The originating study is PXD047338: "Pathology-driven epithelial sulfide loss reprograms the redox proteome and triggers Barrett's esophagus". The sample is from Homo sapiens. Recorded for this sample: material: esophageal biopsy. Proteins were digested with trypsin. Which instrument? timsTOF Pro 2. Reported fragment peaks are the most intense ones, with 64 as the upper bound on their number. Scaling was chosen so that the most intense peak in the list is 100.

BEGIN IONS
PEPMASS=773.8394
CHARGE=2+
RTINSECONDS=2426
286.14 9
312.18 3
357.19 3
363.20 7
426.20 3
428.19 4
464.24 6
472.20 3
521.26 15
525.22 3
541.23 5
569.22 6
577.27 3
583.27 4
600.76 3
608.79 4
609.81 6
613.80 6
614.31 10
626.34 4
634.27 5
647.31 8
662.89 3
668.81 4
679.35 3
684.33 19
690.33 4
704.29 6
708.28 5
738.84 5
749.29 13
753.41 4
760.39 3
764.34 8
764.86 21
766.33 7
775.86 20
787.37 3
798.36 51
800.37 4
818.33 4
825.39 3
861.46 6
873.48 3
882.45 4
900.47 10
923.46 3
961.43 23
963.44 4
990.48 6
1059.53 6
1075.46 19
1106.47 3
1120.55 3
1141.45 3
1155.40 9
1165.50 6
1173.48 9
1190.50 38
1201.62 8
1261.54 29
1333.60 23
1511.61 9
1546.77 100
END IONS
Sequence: DGLADNYNYGTTSR (0.99)
Chemical formula: C64H95N19O26
Precursor mass error: -3.4 ppm
Matched intensity: 35%
Bonds covered: 8 of 13
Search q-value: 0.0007
Organism: Homo sapiens
Precursor neutral mass: 1545.664 Da
Residues whose order the peaks leave open: D1-L3, G10-T11, T12-R14
Peak labels:
b3 286.14
y3 363.20
b5 472.20
y5 521.26
y6 684.33
y7 798.36
y8 961.43
y9 1075.46
y10-NH3 1173.48
y10 1190.50
y11 1261.54